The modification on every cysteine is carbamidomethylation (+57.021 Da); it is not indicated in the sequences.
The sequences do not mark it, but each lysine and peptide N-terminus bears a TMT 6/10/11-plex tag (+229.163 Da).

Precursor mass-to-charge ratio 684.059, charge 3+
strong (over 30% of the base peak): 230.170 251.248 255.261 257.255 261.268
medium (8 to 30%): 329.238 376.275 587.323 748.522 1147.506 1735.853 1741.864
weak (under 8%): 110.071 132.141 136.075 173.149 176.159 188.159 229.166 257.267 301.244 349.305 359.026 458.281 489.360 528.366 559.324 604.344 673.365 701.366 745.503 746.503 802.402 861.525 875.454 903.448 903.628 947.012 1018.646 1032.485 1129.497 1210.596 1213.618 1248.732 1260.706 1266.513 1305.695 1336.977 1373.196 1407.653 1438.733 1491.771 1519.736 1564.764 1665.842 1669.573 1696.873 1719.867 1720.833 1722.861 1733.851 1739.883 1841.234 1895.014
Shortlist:
1. VEENTTEDGKIK: 90%
Molecular formula: C80[13C]12H155N18[15N]3O30; Share of listed intensity explained: 24%; Bonds covered: 10 of 11; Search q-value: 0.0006; Taxon: Mytilus galloprovincialis; Neutral mass: 2049.155 Da; Order not shown by the fragments: G9-K10
Peak assignments:
- y1, 376.275
- y2, 489.360
- y4, 903.628
- y5, 1018.646
- y7, 1248.732
- b1, 329.238
- b2, 458.281
- b3, 587.323
- b4, 701.366
- b5, 802.402
- b6, 903.448
- b7, 1032.485
- b8, 1147.506
- b8-H2O, 1129.497
- a1, 301.244
- a3, 559.324
- a4, 673.365
- tag ion, 230.170

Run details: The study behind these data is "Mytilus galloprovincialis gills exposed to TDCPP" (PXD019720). Species of origin: Mytilus galloprovincialis. Sample conditions: run type: fraction series; material: gills; mixed conditions: control, solvent control (acetone) and TDCPP 10 µg/L at 7 and 28 days; extract: high pH reversed-phase peptide fraction; fraction: fraction 3. The proteins were cleaved with trypsin. Instrument | LTQ Orbitrap Elite.